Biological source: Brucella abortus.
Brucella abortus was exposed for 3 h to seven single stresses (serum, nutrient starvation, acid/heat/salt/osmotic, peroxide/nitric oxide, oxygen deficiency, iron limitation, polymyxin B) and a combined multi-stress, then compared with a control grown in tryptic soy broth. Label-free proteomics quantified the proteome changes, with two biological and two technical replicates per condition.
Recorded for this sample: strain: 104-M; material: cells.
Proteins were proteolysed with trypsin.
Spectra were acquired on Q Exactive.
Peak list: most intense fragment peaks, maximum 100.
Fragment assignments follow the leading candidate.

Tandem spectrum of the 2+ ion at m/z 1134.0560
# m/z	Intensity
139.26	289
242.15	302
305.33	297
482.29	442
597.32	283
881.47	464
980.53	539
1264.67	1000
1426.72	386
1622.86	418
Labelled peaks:
mz,ion
482.29,y4
597.32,y5
881.47,y8
980.53,y9
1264.67,y12
242.15,b2
Possible peptides:
#1 LQMGGSDQWGNIVNGIDLGHR: 90%
Modifications: none
Formula: C96H151N31O31S
Calculated monoisotopic mass: 2266.0913 Da
Explained intensity: 69%
Backbone bonds with an ion: 6 of 20
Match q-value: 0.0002
From protein: Tyrosine--tRNA ligase (tyrS, Q57DI5)
Location: 195-215